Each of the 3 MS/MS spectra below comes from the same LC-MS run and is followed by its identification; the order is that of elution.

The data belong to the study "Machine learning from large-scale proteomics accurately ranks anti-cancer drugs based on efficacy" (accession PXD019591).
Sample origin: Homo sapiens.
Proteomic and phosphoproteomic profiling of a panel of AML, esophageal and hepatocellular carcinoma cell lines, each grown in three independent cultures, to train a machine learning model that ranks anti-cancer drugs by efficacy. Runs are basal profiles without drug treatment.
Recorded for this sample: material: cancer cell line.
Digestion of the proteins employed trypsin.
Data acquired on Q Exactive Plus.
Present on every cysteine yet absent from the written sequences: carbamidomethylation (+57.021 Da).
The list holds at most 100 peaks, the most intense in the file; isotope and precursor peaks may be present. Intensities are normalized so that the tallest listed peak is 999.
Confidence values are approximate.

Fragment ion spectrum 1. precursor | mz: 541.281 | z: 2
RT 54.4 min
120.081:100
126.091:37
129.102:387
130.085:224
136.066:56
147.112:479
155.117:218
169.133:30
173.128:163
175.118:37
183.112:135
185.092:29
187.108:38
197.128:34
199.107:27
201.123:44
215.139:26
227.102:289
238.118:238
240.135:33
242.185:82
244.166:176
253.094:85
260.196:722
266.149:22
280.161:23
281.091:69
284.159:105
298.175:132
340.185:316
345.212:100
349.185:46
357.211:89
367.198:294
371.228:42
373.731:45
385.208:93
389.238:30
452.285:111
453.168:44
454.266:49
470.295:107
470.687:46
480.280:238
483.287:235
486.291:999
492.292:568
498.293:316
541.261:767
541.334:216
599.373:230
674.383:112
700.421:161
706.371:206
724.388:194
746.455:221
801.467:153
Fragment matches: {"147.112": "y1", "260.196": "y2", "389.238": "y3", "486.291": "y4", "599.373": "y5", "700.421": "y6", "801.467": "y7", "281.091": "b2", "129.102": "y1-H2O", "130.085": "y1-NH3", "242.185": "y2-H2O", "371.228": "y3-H2O", "183.112": "b2-H3PO4", "284.159": "b3-H3PO4", "385.208": "b4-H3PO4", "498.293": "b5-H3PO4", "724.388": "b7-H3PO4", "253.094": "a2", "492.292": "p-H3PO4^2", "197.128": "LT-H2O internal", "199.107": "PE-CO internal", "215.139": "LT internal", "227.102": "PE internal", "340.185": "IPE internal"}
Peptide: S(ph)LTTIPELK [almost certain]
Modifications: phosphorylation on S1
Order not shown by the fragments: S1-L2

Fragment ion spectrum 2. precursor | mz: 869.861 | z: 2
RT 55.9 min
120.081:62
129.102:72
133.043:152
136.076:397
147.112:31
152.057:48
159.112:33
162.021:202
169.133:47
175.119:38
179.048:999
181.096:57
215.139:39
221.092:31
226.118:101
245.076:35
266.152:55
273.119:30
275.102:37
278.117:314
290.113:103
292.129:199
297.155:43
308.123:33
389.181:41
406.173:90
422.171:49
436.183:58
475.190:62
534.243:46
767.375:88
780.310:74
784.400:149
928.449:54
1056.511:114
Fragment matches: {"179.048": "y1", "278.117": "y2", "422.171": "y4", "292.129": "b2", "406.173": "b3", "275.102": "b2-NH3", "784.400": "b7-H3PO4", "928.449": "b9-H3PO4", "1056.511": "b11-H3PO4", "221.092": "YG internal", "273.119": "GSGA internal", "290.113": "YGS-H2O internal", "308.123": "YGS internal", "133.043": "Imm-C(cam)", "136.076": "Imm-Y"}
Peptide: YQNLS(ph)PVGSGAYGSVC [highly likely]
Modifications: phosphorylation on S5
Order not shown by the fragments: Y1-Q2, L4-Y12, G13-S14

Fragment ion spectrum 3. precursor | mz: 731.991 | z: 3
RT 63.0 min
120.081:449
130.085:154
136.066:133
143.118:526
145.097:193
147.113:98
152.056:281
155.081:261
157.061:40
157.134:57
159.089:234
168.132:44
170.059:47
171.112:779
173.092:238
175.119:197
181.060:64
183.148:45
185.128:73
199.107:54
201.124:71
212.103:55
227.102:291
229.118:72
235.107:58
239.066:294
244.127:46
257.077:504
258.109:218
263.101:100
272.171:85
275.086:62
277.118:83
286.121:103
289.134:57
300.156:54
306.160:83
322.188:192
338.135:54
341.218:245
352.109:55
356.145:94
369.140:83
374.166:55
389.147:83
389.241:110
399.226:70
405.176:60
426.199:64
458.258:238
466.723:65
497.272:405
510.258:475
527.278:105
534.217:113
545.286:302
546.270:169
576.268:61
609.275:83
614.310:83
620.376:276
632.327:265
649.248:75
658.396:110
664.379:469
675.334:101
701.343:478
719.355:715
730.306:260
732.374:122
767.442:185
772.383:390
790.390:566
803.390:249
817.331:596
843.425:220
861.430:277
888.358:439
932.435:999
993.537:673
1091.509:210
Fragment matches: {"147.113": "y1", "389.241": "y3", "730.306": "y6", "817.331": "y7", "888.358": "y8", "171.112": "b2", "399.226": "b4", "675.334": "b6", "803.390": "b7", "932.435": "b8", "130.085": "y1-NH3", "458.258": "y4-H3PO4", "545.286": "y5-H3PO4", "632.327": "y6-H3PO4", "719.355": "y7-H3PO4", "790.390": "y8-H3PO4", "861.430": "y9-H3PO4", "143.118": "a2", "145.097": "AT-CO internal", "155.081": "AT-H2O internal", "157.134": "AL-CO internal", "173.092": "AT internal", "185.128": "AL internal", "201.124": "LD-CO internal", "229.118": "LD internal", "235.107": "DF-CO internal", "244.127": "ATA internal", "258.109": "EQ internal", "263.101": "DF internal", "277.118": "FE internal", "300.156": "ALD internal", "389.147": "QEM internal", "405.176": "FEQ internal", "534.217": "FEQE internal", "120.081": "Imm-F"}
Peptide: VALDFEQEMATAASSSS(ph)LEK [highly likely]; alternatively VALDFEQEMATAASSS(ph)SLEK [less likely]
These differ only in where the modification sits.
Modifications: phosphorylation on S17
Order not shown by the fragments: V1-A2, L3-D4, F5-E6, M9-A12, S15-S17, L18-E19